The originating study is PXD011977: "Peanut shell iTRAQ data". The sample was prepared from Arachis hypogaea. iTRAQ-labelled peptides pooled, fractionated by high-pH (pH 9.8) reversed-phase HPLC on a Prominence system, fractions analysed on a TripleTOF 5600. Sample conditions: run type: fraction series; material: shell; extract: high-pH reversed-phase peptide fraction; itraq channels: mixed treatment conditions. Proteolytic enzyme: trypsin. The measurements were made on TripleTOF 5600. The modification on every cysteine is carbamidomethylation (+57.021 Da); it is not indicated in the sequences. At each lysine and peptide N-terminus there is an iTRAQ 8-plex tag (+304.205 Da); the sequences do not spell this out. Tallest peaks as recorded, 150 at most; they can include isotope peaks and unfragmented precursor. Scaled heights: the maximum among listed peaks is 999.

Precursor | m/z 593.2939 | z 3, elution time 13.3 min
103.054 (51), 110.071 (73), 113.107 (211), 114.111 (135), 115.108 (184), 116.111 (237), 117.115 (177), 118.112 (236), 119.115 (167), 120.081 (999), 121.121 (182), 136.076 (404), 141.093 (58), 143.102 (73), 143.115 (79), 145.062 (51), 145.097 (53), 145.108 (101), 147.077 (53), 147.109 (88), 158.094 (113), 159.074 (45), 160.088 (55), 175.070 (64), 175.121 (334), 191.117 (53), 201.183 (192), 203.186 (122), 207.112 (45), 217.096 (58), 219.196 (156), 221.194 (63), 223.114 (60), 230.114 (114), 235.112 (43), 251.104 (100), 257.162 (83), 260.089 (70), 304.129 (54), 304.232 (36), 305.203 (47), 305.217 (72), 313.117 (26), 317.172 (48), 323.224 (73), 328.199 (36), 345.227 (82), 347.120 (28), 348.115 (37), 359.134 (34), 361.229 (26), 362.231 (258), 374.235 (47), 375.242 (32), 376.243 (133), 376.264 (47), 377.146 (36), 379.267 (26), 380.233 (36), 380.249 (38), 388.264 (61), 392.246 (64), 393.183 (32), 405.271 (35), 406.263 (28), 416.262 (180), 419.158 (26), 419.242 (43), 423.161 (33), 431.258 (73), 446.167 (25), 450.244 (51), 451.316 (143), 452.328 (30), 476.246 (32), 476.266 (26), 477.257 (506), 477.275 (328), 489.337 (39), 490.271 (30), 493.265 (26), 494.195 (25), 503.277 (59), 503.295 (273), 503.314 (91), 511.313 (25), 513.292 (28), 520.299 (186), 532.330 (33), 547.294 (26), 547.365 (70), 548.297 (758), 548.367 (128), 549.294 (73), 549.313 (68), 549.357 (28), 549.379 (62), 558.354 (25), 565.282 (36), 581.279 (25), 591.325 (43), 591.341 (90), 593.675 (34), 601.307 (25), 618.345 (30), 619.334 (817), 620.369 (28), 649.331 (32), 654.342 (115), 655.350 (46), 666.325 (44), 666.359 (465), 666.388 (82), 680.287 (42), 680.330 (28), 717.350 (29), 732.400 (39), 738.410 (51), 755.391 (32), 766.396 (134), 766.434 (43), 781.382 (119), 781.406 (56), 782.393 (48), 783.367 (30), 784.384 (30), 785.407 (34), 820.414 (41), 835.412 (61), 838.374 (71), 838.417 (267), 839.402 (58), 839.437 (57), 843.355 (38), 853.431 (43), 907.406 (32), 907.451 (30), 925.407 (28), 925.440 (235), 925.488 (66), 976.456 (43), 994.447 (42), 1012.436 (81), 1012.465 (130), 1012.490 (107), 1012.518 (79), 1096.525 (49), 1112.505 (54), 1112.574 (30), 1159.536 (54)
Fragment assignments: 113.11 [tag reporter], 114.11 [tag reporter], 115.11 [tag reporter], 116.11 [tag reporter], 117.12 [tag reporter], 118.11 [tag reporter], 119.12 [tag reporter], 121.12 [tag reporter], 136.08 [Imm-Y], 145.06 [SG internal], 147.08 [SS-CO internal], 158.09 [y1-NH3], 159.07 [SA internal], 175.07 [SS internal], 175.12 [y1], 230.11 [SAA internal], 251.10 [YS internal], 257.16 [y2-NH3], 260.09 [SGD internal], 328.20 [y3-NH3], 345.23 [y3], 347.12 [SSGD internal], 362.23 [b1], 416.26 [y4], 477.26 [b2], 503.30 [y5], 520.30 [a3], 548.30 [b3], 591.34 [a4], 619.33 [b4], 649.33 [y6-NH3], 666.36 [y6], 738.41 [a5], 766.40 [b5], 781.38 [y7], 782.39 [y7 isotope], 835.41 [b6-H2O], 838.42 [y8], 853.43 [b6], 925.44 [y9], 994.45 [y10-H2O], 1012.47 [y10], 1112.51 [b9], 1159.54 [y11]
Call: GN(+0.98)AAFSSGDYSAAVR
Reliability: 99%
Close rivals: nothing close
PTMs: deamidation on N2 | Molecular formula: C69[13C]7H116N21[15N]O27 | Precursor mass error: +0.7 ppm | Share of listed intensity explained: 54% | Measured neutral mass: 1776.860 Da | Order not shown by the fragments: A13-V14